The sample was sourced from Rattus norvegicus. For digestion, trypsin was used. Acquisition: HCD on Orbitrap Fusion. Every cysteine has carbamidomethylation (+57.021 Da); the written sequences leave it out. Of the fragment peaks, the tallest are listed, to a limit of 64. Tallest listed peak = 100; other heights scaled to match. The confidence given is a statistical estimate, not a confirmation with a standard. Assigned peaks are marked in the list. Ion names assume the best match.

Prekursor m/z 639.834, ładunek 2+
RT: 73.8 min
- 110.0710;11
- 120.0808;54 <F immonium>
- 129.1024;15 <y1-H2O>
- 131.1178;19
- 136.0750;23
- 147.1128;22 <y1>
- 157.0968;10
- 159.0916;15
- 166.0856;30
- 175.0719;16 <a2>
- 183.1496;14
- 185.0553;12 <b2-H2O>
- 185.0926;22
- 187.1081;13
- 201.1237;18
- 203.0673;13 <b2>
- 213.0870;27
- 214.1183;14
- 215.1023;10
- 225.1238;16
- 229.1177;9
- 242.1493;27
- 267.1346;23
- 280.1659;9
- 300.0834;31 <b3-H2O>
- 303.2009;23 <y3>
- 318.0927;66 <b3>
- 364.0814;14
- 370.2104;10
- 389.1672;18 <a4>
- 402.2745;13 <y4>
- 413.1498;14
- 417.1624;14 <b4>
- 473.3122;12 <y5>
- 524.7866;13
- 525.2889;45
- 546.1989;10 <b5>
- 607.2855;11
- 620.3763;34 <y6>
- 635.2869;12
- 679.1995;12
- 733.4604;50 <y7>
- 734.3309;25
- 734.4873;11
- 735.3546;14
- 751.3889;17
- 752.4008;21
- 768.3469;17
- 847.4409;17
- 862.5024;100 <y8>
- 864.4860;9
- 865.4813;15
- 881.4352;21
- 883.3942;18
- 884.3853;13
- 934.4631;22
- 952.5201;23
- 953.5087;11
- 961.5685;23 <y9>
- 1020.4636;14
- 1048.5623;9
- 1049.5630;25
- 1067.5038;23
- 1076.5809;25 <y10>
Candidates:
1. N(deam)SDVEIFAVGVK (98%)
Modified residues: deamidation on N1; Calculated monoisotopic mass: 1277.6503 Da; Bond coverage: 9 of 11; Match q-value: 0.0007; Neutral mass: 1277.653 Da